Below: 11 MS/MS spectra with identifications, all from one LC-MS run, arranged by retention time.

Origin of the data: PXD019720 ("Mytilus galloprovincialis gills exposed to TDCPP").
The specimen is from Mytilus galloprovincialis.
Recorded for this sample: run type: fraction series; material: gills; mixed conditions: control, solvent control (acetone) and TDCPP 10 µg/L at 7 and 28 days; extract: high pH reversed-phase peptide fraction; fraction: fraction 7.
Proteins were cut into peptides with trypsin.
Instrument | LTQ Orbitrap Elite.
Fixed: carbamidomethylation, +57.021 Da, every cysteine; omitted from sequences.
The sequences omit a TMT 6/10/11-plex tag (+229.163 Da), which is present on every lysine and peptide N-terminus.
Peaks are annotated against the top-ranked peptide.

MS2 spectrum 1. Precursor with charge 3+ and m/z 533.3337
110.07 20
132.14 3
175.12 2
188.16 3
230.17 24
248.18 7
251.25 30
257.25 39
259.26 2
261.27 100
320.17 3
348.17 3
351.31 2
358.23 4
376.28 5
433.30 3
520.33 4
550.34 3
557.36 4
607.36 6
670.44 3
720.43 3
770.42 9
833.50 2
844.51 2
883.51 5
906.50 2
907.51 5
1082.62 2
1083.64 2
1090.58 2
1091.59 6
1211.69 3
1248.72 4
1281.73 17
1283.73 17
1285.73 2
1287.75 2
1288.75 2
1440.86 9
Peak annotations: y(1) +K = 376.28; y(2) +G = 433.30; y(3) +S = 520.33; y(4) +S = 607.36; y(5) +Y = 770.42; y(6) +I = 883.51; b(1) +Q = 358.23; tag ion = 230.17
Candidate peptides: {"QKIYSSGK": "highly likely"}
Formula: C64[13C]12H127N14[15N]3O19

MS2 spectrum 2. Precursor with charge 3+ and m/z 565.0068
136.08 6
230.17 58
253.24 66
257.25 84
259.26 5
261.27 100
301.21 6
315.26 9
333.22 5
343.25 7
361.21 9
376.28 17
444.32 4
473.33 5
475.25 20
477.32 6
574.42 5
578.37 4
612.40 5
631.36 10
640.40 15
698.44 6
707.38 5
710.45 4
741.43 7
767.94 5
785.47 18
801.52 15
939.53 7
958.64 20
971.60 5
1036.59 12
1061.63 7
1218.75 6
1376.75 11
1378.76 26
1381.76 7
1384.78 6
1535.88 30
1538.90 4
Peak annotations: y(1) +K = 376.28; y(2) +T = 477.32; y(3) +T = 578.37; y(4) +Y = 741.43; y(6) +PT = 939.53; y(7) +P = 1036.59; b(1) +A = 301.21; y(9)-H2O++ = 631.36; b(4)-NH3 = 640.40; a(3) = 473.33; imm. Y = 136.08; tag ion = 230.17
Candidate peptides: {"ALSRPPTYTTK": "highly likely"}
Formula: C71[13C]8H131N17[15N]2O21

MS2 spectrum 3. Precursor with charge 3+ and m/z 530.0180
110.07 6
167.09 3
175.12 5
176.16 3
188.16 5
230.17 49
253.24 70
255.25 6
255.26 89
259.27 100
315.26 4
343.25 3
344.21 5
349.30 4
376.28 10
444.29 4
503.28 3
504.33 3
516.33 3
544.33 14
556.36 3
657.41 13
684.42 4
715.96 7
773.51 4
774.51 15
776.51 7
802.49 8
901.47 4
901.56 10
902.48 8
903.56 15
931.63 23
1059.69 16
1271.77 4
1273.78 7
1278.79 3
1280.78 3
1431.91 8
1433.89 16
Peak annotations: y(1) +K = 376.28; y(4) +PTK = 931.63; b(1) +N = 344.21; b(3) +TV = 544.33; b(4) +I = 657.41; a(3) = 516.33; tag ion = 230.17
Candidate peptides: {"NTVIPTKK": "highly likely"}
Formula: C64[13C]12H133N14[15N]3O18

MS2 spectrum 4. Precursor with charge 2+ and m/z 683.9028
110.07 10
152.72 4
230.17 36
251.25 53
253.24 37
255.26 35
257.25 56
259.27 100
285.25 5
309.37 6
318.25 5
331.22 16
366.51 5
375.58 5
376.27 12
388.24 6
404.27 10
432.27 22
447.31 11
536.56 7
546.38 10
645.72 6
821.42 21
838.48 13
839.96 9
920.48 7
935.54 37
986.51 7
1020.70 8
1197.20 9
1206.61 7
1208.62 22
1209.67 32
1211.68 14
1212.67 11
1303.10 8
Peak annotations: y(1) +K = 376.27; y(2) +A = 447.31; y(3) +V = 546.38; y(5) +YE = 838.48; y(6) +P = 935.54; b(1) +T = 331.22; b(2) +T = 432.27; b(5) +PYE = 821.42; b(6) +V = 920.48; a(2) = 404.27; tag ion = 230.17
Candidate peptides: {"TTPYEVAK": "almost certain"}
Formula: C57[13C]8H105N11[15N]2O18

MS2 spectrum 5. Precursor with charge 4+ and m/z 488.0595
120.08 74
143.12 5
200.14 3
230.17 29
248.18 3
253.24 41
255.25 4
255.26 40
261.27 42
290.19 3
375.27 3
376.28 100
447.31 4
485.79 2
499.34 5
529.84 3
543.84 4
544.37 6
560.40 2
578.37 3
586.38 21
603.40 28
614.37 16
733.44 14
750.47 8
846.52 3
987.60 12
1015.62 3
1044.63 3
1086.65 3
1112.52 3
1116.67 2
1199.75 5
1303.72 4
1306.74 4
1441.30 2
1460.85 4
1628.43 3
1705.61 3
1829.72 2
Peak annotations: y(1) +K = 376.28; y(3) +NI = 603.40; y(4) +F = 750.47; b(4) = 987.60; b(5)++ +V = 543.84; b(6) +L = 1199.75; b(8) +FN = 1460.85; y(3)-NH3 = 586.38; y(4)-NH3 = 733.44; y(5)-NH3 = 846.52; b(4)-NH3++ = 485.79; imm. F = 120.08; tag ion = 230.17
Candidate peptides: {"RKDEVLFNIK": "almost certain"}
Formula: C81[13C]12H156N19[15N]3O22

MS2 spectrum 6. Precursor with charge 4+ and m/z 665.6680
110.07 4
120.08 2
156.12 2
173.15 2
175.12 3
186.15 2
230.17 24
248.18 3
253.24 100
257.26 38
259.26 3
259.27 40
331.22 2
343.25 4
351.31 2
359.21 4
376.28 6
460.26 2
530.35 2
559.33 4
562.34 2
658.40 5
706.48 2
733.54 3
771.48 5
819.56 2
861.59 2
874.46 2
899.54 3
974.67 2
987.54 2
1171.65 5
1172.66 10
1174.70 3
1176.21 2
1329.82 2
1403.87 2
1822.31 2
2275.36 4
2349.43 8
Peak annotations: y(1) +K = 376.28; y(2) +K = 733.54; y(3) +Q = 861.59; y(4) +L = 974.67; y(8) = 1403.87; b(1) +E = 359.21; b(2) +T = 460.26; b(3) +V = 559.33; b(4) +V = 658.40; b(5) +L = 771.48; b(6) +Q = 899.54; a(1) = 331.22; tag ion = 230.17
Candidate peptides: {"ETVVLQKENSVLQKK": "highly likely"}
Formula: C108[13C]16H215N25[15N]4O33

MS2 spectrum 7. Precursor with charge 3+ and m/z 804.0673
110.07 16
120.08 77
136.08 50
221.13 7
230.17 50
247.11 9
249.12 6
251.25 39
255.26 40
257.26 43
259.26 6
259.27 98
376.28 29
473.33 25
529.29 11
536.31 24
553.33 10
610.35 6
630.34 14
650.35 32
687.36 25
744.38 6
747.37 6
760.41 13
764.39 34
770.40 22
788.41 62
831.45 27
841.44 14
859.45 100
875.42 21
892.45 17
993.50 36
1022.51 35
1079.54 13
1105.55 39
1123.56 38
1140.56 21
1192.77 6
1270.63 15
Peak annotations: y(1) +K = 376.28; y(2) +C = 536.31; y(3) +N = 650.35; y(4) +N = 764.39; y(5) +Q = 892.45; y(6) +T = 993.50; y(7) +F = 1140.56; b(3) +ANN = 529.29; b(4) +T = 630.34; b(5) +G = 687.36; b(6) +T = 788.41; b(7) +A = 859.45; b(8) +Y = 1022.51; b(9) +T = 1123.56; b(10) +F = 1270.63; y(4)-NH3 = 747.37; y(5)-NH3 = 875.42; b(6)-H2O = 770.40; b(7)-H2O = 841.44; b(9)-H2O = 1105.55; a(6) = 760.41; a(7) = 831.45; internal-TF-CO = 221.13; internal-TF = 249.12; imm. F = 120.08; imm. Y = 136.08; tag ion = 230.17
Candidate peptides: {"ANNTGTAYTFFTQNNCK": "almost certain"}
Formula: C99[13C]8H162N26[15N]2O33S

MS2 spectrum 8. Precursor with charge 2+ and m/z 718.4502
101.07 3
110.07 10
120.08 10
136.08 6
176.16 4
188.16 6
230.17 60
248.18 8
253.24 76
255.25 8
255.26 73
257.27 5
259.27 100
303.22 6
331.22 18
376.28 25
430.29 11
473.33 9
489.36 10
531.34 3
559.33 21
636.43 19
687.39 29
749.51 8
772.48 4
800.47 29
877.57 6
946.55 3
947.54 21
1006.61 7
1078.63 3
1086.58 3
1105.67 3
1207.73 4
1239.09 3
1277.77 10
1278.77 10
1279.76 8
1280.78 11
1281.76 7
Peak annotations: y(1) +K = 376.28; y(2) +I = 489.36; y(3) +F = 636.43; y(4) +L = 749.51; y(5) +Q = 877.57; y(6) +E = 1006.61; y(7) +V = 1105.67; b(1) +T = 331.22; b(2) +V = 430.29; b(3) +E = 559.33; b(4) +Q = 687.39; b(5) +L = 800.47; b(6) +F = 947.54; a(1) = 303.22; a(3) = 531.34; a(5) = 772.48; imm. Q = 101.07; imm. F = 120.08; tag ion = 230.17
Candidate peptides: {"TVEQLFIK": "almost certain"}
Formula: C62[13C]8H116N12[15N]2O17

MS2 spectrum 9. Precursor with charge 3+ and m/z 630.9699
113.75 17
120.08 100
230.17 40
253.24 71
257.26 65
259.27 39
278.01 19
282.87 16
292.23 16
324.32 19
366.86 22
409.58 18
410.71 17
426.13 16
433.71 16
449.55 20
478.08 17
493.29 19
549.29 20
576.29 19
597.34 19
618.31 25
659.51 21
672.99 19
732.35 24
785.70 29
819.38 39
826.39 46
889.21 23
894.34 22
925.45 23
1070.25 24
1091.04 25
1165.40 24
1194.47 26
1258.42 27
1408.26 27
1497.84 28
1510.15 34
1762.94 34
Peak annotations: y(4) = 576.29; y(6) +SY = 826.39; y(7) +V = 925.45; b(3) +WSD = 618.31; b(4) +N = 732.35; b(5) +S = 819.38; imm. F = 120.08; tag ion = 230.17
Candidate peptides: {"WSDNSFVSYTNWR": "almost certain"}
Formula: C84[13C]4H120N21[15N]O25

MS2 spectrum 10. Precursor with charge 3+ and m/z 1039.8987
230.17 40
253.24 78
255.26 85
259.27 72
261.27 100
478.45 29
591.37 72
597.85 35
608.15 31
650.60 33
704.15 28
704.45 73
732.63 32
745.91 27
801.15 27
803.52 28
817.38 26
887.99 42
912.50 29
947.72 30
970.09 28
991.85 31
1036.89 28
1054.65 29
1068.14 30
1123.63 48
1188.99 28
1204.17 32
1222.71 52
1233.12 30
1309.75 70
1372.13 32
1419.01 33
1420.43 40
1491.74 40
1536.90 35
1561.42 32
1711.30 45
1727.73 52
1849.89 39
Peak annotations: y(3) +SQK = 591.37; y(4) +I = 704.45; y(5) +V = 803.52; b(8) = 1222.71; b(9) +S = 1309.75; tag ion = 230.17
Candidate peptides: {"KGSSFSAVSVQDFESGGWVISQK": "highly likely"}
Formula: C132[13C]12H224N31[15N]3O42

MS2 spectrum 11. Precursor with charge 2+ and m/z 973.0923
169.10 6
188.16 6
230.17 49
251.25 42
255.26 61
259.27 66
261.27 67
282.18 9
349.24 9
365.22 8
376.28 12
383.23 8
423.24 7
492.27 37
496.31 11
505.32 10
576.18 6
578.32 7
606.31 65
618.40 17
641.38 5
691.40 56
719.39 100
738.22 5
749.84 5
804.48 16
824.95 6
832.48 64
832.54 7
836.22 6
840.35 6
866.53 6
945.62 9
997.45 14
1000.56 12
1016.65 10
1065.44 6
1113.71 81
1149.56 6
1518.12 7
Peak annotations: y(1) +K = 376.28; y(2) +E = 505.32; y(3) +L = 618.40; y(5) +TI = 832.54; y(6) +L = 945.62; y(7) +A = 1016.65; y(8) +P = 1113.71; b(2) +FD = 492.27; b(3) +N = 606.31; b(4) +L = 719.39; b(5) +I = 832.48; b(7) +PA = 1000.56; a(1) = 349.24; a(3) = 578.32; a(4) = 691.40; a(5) = 804.48; internal-PA = 169.10; internal-IPA = 282.18; internal-PALT = 383.23; internal-PALTI = 496.31; tag ion = 230.17
Candidate peptides: {"FDNLIPALTILEK": "almost certain"}
Formula: C86[13C]8H155N17[15N]2O24